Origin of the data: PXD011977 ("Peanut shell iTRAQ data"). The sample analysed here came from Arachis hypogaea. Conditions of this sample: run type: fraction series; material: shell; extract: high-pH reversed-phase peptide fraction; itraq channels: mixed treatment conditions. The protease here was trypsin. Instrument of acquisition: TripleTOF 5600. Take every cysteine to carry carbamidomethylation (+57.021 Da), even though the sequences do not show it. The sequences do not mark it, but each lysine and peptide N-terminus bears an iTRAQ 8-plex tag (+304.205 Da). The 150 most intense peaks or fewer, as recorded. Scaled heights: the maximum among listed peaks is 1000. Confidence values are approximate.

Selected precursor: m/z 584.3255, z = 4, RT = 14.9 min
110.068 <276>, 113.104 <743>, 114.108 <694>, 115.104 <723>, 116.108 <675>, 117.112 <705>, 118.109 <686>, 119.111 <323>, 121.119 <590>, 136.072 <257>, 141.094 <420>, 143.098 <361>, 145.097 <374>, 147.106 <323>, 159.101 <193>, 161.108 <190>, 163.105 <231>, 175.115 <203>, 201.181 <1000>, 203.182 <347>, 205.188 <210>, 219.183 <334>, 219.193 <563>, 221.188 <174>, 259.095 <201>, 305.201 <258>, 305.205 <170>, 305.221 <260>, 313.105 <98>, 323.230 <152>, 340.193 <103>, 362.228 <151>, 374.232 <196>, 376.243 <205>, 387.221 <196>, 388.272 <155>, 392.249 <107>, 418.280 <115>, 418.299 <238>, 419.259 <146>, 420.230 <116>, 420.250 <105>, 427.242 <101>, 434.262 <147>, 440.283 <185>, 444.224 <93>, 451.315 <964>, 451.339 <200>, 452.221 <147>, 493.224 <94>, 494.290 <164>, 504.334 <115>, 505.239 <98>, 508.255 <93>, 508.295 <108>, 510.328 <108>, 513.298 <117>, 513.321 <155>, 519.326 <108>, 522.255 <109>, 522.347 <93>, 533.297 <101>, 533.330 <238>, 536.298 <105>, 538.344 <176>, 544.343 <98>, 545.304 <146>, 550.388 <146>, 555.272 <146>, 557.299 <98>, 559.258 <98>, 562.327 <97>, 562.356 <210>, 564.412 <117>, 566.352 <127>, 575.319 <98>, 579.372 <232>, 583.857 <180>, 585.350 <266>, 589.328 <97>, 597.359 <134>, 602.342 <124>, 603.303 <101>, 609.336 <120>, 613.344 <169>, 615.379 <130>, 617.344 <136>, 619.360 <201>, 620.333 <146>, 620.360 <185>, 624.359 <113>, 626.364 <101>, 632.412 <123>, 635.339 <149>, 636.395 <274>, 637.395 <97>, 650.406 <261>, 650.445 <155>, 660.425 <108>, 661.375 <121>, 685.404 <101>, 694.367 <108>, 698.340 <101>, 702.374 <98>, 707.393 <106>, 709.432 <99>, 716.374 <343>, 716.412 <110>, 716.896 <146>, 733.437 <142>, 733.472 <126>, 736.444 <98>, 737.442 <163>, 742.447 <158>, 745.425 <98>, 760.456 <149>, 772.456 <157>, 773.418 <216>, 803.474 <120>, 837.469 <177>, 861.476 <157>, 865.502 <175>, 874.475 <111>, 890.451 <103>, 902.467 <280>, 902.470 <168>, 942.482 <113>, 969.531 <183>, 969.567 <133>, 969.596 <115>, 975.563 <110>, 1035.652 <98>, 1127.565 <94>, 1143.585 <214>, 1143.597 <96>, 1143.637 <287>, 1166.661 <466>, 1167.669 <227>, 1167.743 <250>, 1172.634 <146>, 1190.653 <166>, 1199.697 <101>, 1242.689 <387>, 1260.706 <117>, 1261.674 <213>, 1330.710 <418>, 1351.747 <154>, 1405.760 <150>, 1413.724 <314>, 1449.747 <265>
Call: AHLM[Oxidation]EIQVNGGTIAQK
Confidence: weak
Alternative assignments: AHIM[Oxidation]EIQVNGGTIAQK (weak)
Precursor neutral mass: 2333.273 Da
Annotated peaks (top candidate):
451.315  y1
113.104  tag reporter
115.104  tag reporter
117.112  tag reporter
114.108  tag reporter
118.109  tag reporter
116.108  tag reporter
121.119  tag reporter
1242.689  b8
119.111  tag reporter
1413.724  b10
110.068  imm(H)
650.406  y3
579.372  y2
773.418  b4
562.356  y2-NH3
376.243  b1
387.221  b4 2+
902.470  b5
513.298  b2
942.482  b15 2+
745.425  a4
1143.597  b7